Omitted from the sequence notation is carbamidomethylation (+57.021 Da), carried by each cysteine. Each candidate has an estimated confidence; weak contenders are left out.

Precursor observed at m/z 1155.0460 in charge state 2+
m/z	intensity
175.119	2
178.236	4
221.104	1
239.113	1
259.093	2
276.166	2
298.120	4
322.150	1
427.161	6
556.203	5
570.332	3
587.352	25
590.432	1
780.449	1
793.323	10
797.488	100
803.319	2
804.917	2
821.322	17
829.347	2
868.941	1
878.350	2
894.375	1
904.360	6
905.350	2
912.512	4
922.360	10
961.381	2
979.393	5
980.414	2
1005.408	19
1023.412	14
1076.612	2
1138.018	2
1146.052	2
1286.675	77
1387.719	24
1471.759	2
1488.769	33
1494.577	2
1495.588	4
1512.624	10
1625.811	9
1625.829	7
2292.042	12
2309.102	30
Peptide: (-17.03)-QWEEQHTTPNYDPIPTLTR (prob. 99%)
Monoisotopic mass: 2308.0760 Da
Precursor error: +0.6 ppm
Backbone bonds with an ion: 12 of 18
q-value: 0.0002
Source protein: Protein mahjong isoform X1 (LOC113492348, A0A7E5VBG2)
Position in protein: 15-33
Protein's organism: Trichoplusia ni
Observed mass: 2308.077 Da
Residues the ladder does not order: Q1-W2, P9-Y11, P13-I14, P15-L17
Labelled peaks:
175.119	2	y1
178.236	4	none
221.104	1	internal HT-H2O
239.113	1	internal HT
259.093	2	internal EE
276.166	2	y2
298.120	4	b2
322.150	1	none
427.161	6	b3
556.203	5	b4
570.332	3	none
587.352	25	y5
590.432	1	none
780.449	1	none
793.323	10	a6
797.488	100	y7
803.319	2	none
804.917	2	none
821.322	17	b6
829.347	2	none
868.941	1	y15-NH3²⁺
878.350	2	none
894.375	1	a7
904.360	6	b7-H2O
905.350	2	b7-NH3
912.512	4	y8
922.360	10	b7
961.381	2	none
979.393	5	none
980.414	2	none
1005.408	19	b8-H2O
1023.412	14	b8
1076.612	2	none
1138.018	2	none
1146.052	2	none
1286.675	77	y11
1387.719	24	y12
1471.759	2	none
1488.769	33	y13
1494.577	2	none
1495.588	4	b12-NH3
1512.624	10	none
1625.811	9	none
1625.829	7	y14
2292.042	12	none
2309.102	30	none

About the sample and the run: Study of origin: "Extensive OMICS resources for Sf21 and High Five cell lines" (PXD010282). Species listed for the study: Spodoptera frugiperda and Trichoplusia ni. The sample: strain: High Five; material: cells; extract: tryptic peptides, high pH reversed-phase prefractionated; method: MaxQuant Andromeda peak list, HCD FTMS. Digestion was done with trypsin. Multiply charged fragments may be listed at their singly charged m/z, since the data were charge-deconvoluted.